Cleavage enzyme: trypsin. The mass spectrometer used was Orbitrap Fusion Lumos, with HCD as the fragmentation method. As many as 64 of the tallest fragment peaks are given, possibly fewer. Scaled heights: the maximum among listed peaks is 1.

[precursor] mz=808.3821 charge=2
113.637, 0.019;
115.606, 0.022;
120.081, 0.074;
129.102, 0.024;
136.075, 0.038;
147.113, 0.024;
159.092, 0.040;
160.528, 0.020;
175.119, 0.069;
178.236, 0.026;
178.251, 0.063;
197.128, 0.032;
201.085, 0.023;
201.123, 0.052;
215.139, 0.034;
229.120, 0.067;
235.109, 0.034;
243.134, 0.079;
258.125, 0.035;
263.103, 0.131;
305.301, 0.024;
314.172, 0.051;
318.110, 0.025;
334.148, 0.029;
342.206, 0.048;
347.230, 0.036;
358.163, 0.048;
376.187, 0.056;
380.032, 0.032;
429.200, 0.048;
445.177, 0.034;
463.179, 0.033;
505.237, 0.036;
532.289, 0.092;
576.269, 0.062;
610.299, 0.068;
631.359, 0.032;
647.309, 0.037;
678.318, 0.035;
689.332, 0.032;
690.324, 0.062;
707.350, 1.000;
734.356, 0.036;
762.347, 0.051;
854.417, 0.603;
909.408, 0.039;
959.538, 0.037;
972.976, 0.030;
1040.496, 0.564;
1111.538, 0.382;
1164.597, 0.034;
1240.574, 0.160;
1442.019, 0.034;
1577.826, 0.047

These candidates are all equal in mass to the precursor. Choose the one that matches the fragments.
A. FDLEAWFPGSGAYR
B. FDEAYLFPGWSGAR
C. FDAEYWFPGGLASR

Result: A, FDLEAWFPGSGAYR. Compare the matched b and y ions: 12 for A, 3 for B and 3 for C.

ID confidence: almost certain, 99%
Peak labels: y1 at 175.119 | y6 at 610.299 | y7 at 707.350 | y8 at 854.417 | y9 at 1040.496 | y10 at 1111.538 | y11 at 1240.574 | b2 at 263.103 | b3 at 376.187 | b5 at 576.269 | b6 at 762.347 | b7 at 909.408 | y7-H2O at 689.332 | y7-NH3 at 690.324 | a2 at 235.109 | a6 at 734.356 | internal DL-CO at 201.123 | internal LE-CO at 215.139 | internal DL at 229.120 | internal LE at 243.134 | internal AW at 258.125 | internal LEA at 314.172 | internal DLE at 358.163 | internal DLEA at 429.200 | immonium F at 120.081 | immonium Y at 136.075 | immonium W at 159.092